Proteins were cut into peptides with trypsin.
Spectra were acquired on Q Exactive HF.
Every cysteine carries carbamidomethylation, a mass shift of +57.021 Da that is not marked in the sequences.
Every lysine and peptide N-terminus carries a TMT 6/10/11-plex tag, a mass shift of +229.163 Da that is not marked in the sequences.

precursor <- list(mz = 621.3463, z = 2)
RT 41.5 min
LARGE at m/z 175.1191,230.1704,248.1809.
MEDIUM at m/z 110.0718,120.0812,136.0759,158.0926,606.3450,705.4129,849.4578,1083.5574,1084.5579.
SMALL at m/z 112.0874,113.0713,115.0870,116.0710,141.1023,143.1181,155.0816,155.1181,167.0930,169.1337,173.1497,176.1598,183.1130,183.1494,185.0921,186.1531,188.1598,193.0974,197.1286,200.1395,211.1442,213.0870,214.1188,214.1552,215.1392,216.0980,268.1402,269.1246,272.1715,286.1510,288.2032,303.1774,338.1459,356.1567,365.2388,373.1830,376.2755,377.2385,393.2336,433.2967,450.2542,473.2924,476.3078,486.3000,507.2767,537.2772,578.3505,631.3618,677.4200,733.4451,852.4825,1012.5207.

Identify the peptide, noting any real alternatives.
YGGVVFSQR
Posterior probability: 99%

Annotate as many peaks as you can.
230.1704  intact tag
175.1191  y1+
120.0812  imm. F
606.3450  b4+
705.4129  b5+
136.0759  imm. Y
158.0926  y1-NH3+
849.4578  y8+
578.3505  a4+
507.2767  b3+
112.0874  imm. R-NH3
852.4825  b6+
365.2388  a1+
393.2336  b1+
286.1510  y2-NH3+
373.1830  y3-NH3+
214.1188  int. GGV
677.4200  a5+
303.1774  y2+
537.2772  y4+
450.2542  b2+

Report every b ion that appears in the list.
b1, b2, b3, b4, b5 and b6.

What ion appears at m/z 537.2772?
The identity of the m/z 537.2772 peak is y4+: the last 4 residues (FSQR), charge 1+.